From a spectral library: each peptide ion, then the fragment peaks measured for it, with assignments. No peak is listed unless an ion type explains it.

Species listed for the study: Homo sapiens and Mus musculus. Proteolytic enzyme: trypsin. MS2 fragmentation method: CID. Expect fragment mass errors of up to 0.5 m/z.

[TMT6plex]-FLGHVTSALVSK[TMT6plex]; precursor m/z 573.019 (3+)
342.8|7(b4(2+))  376.3|30(y1)  392.3|12(b5(2+))  442.8|27(b6(2+))  462.4|3(a2)
463.3|74(y2)  464.3|6(y2 isotope)  477.3|12(b7-H2O(2+))  486.3|17(b7(2+))  512.9|100(b8-H2O(2+))
521.9|40(b8(2+))  562.4|48(y3)  563.4|7(y3 isotope)  578.5|34(b9(2+))  628.0|84(b10(2+))
675.4|26(y4)  676.5|3(y4 isotope)  684.4|4(b4)  746.6|5(y5)  783.5|3(b5)
934.5|6(y7)
Posterior probability: 0.99

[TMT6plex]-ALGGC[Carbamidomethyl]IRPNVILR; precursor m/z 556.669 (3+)
175.1|11(y1)  301.1|17(b1)  434.6|12(y7(2+))  479.2|45(b7(2+))  491.0|11(y8(2+))
528.4|14(b4)  550.7|30(precursor-H2O(3+))  634.3|48(b10(2+))  684.6|18(y12(2+))  688.5|26(b5)
691.0|100(b11(2+))  711.3|48(y6)  712.2|14(y6 isotope)  747.4|68(b12(2+))  801.6|12(b6)
Posterior probability: 0.99

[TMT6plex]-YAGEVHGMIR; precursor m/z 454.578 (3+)
175.2|5(y1)  307.3|81(y5(2+))  356.7|51(y6(2+))  393.2|2(b1)  419.3|7(y3)
443.9|44(b6(2+))  448.6|13(precursor-H2O(3+))  464.3|2(b2)  472.4|15(b7(2+))  476.2|100(y4)
477.3|19(y4 isotope)  485.4|2(y9(2+))  521.3|5(b3)  538.2|9(b8(2+))  594.5|6(b9(2+))
613.2|27(y5)  614.3|6(y5 isotope)  650.3|62(b4)  651.3|16(b4 isotope)  749.3|54(b5)
750.3|11(b5 isotope)
Posterior probability: 0.99

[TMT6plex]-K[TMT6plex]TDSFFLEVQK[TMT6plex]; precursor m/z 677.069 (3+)
345.2|20(b2(2+))  376.4|41(y1)  487.3|23(y2-NH3)  504.3|54(y2)  519.2|38(b5(2+))
603.3|58(y3)  649.5|100(b7(2+))  660.6|15(a2)  713.8|91(b8(2+))  732.4|56(y4)
763.7|31(b9(2+))  803.6|27(b3)  827.6|34(b10(2+))  845.7|17(y5)  992.5|15(y6)
1226.6|18(y8)
Posterior probability: 0.99

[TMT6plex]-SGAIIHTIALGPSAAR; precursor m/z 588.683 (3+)
404.8|14(b6(2+))  455.3|35(b7(2+))  501.2|21(y5)  502.9|37(b8-H2O(2+))  511.9|27(b8(2+))
538.5|25(b9-H2O(2+) or y11-H2O(2+))  547.3|93(y11(2+) or b9(2+))  558.4|71(y6 or b4)  582.6|100(precursor-H2O(3+))  604.0|20(y12(2+) or b10(2+))
632.3|22(b11(2+))  671.4|38(y7 or b5)  742.4|27(y8)  855.4|13(y9)  956.4|11(y10)
Posterior probability: 0.99

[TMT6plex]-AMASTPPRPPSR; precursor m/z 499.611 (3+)
175.2|16(y1)  403.9|44(y7(2+))  432.2|11(b2)  445.4|13(y8-H2O(2+))  456.2|55(y4)
493.8|100(precursor-H2O(3+))  503.2|12(b3)  521.4|36(b8(2+))  572.2|26(b4-H2O)  590.3|21(b4)
598.8|23(y11(2+))  652.9|15(b11-H2O(2+))  661.9|97(b11(2+))  673.3|22(b5-H2O)  691.3|40(b5)
692.4|51(y6-NH3)  789.4|28(y7-NH3)
Posterior probability: 0.99